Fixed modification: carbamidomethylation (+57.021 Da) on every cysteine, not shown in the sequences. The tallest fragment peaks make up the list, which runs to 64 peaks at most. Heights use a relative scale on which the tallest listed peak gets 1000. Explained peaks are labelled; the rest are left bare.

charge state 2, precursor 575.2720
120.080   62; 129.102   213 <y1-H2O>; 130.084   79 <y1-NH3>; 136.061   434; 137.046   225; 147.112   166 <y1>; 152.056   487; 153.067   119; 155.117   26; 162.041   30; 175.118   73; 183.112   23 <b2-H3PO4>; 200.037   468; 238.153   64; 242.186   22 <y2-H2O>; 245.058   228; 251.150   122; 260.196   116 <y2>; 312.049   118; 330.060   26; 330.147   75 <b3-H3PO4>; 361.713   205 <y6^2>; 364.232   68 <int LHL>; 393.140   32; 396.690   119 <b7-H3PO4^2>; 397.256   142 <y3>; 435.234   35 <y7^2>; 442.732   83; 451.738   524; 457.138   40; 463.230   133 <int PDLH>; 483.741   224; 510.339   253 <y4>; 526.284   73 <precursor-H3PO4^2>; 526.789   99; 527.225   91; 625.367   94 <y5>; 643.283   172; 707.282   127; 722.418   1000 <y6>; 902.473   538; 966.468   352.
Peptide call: IS(+79.97)M(+15.99)PDLHLK (prob. 99%)
Mods: phosphorylation on S2 and oxidation on M3
Monoisotopic mass: 1148.5301 Da
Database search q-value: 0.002
Source protein: AHNAK nucleoprotein (Ahnak, E9Q616)
Measured neutral mass: 1148.529 Da
Residues the ladder does not order: I1-S2

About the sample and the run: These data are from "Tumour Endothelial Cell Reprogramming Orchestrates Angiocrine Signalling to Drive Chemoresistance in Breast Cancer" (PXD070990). Sample species: Mus musculus. Sample conditions: strain: MMTV-PyMT tumour-derived cancer cells; material: cultured tumour epithelial cells; time: 2 days; extract: phosphopeptides (TiO2 enrichment). Digest: trypsin. Tandem mass spectra were obtained on Q Exactive.